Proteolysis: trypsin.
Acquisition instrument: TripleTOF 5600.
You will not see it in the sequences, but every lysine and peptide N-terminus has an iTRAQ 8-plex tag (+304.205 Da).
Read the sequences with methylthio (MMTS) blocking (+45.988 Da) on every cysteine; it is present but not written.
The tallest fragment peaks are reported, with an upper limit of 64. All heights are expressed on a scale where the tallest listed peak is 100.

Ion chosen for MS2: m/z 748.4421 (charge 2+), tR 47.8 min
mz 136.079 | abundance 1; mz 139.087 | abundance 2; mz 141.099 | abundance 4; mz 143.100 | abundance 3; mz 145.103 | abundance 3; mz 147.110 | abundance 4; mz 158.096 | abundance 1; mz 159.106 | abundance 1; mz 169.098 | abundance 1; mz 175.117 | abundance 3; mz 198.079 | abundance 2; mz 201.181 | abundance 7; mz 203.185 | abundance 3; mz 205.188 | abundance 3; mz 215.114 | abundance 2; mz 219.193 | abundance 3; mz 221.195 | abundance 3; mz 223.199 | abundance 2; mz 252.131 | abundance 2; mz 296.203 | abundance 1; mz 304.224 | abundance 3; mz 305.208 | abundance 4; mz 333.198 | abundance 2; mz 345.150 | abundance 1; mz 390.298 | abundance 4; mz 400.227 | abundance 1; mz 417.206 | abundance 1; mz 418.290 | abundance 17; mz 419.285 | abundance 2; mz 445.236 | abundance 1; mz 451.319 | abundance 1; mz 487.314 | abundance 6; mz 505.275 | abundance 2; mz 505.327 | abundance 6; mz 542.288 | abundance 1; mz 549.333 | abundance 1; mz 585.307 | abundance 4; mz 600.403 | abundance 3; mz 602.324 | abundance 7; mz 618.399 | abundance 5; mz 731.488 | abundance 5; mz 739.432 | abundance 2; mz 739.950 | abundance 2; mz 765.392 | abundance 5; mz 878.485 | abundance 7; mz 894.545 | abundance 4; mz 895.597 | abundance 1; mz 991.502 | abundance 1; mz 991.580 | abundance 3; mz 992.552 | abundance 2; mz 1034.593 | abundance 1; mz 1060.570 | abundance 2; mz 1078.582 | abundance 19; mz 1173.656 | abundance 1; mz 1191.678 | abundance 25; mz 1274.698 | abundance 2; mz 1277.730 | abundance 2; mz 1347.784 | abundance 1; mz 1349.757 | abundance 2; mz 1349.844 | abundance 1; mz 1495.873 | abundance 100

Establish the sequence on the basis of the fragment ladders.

The precursor appears at m/z 748.4421 with charge 2+; its neutral mass is 1494.870 Da.

y ions read from the C-terminal end; the starting point is water plus a proton (19.018):
y1 175.117: +156.099 = R
y? 505.275: +330.158 = an unresolved gap
y? 602.324: +97.049 = P
y? 765.392: +163.068 = Y
y? 878.485: +113.093 = L/I
y? 1078.582: +200.097 = possibly A + E, or L/I + S, or T + V (order not shown)
MH+ minus the last y ion: 417.29 = L/I with the terminal +304.21

For the b series, read from the N-terminus and start from a proton (1.007):
b1 418.290: +417.283 = L/I with the terminal +304.21
b2 505.327: +87.037 = S
b3 618.399: +113.072 = L/I
b4 731.488: +113.089 = L/I
b5 894.545: +163.057 = Y

What the steps support is LSLLYP[330.158 Da]R; they leave the rest open. L = Leu or Ile.

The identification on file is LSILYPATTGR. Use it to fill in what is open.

330.158: ATTG, 330.154 by calculation
Total: 1494.871 Da calculated, 1494.870 Da from the precursor.

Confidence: 0.99
Marked peaks:
| m/z | ion |
|---|---|
| 175.117 | y_1 |
| 505.275 | y_5 |
| 602.324 | y_6 |
| 765.392 | y_7 |
| 878.485 | y_8 |
| 1078.582 | y_10 |
| 418.290 | b_1 |
| 505.327 | b_2 |
| 618.399 | b_3 |
| 731.488 | b_4 |
| 894.545 | b_5 |
| 215.114 | y_2-17 |
| 417.206 | y_4-17 |
| 585.307 | y_6-17 |
| 1060.570 | y_10-18 |
| 487.314 | b_2-18 |
| 600.403 | b_3-18 |
| 390.298 | a_1 |
| 739.432 | precursor-18^2 |
| 1495.873 | precursor |